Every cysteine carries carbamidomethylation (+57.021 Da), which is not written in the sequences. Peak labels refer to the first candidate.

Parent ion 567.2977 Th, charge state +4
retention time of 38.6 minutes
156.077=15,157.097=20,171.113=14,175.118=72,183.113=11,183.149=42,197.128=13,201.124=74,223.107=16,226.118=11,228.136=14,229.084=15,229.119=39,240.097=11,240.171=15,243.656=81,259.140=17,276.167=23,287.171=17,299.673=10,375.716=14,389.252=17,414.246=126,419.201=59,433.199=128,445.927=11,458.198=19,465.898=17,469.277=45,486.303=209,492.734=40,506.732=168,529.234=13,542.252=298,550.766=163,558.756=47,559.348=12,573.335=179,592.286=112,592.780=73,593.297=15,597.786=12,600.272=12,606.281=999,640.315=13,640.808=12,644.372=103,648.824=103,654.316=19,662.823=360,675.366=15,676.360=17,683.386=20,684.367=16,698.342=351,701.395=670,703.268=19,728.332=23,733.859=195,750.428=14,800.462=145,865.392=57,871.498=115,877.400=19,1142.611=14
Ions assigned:
157.10,internal-VG
171.11,internal-AV
175.12,y1
228.14,internal-AVG
243.66,y4(2+)
259.14,y2-17
276.17,y2
287.17,y5(2+)
389.25,y3
433.20,b9(2+)
458.20,b4
465.90,b14(3+)
469.28,y4-17
486.30,y4
506.73,b10(2+)
529.23,b5
542.25,b11(2+)
573.34,y5
600.27,b6
606.28,b12(2+)
644.37,y6
654.32,b13-17(2+)
662.82,b13(2+)
683.39,y7-18
684.37,y7-17
698.34,b14(2+)
701.40,y7
728.33,b8
733.86,b15(2+)
800.46,y8
865.39,b9
871.50,y9
Candidate peptides:
  RDADAAAGHFAQIAAVGASPITR (confident)
Molecular formula: C97H156N32O31; Calculated mass: 2265.1614 Da; Matched intensity: 79%; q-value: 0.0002; Protein match: Soluble lytic murein transglycosylase SdpA (sdpA, A0A0H3C7P1); Location: 354-376; Organism: Caulobacter vibrioides; Measured neutral mass: 2265.162 Da; Order taken from the database: R1-D4, A7-G8

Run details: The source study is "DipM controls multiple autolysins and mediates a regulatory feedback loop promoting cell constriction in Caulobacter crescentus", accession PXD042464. Biological source: Caulobacter vibrioides. Experimental condition: strain: NA1000 derivative; material: cells; extract: anti-FLAG co-immunoprecipitation after formaldehyde crosslinking. Digestion enzyme: trypsin. Instrument and fragmentation method: Q Exactive Plus, HCD.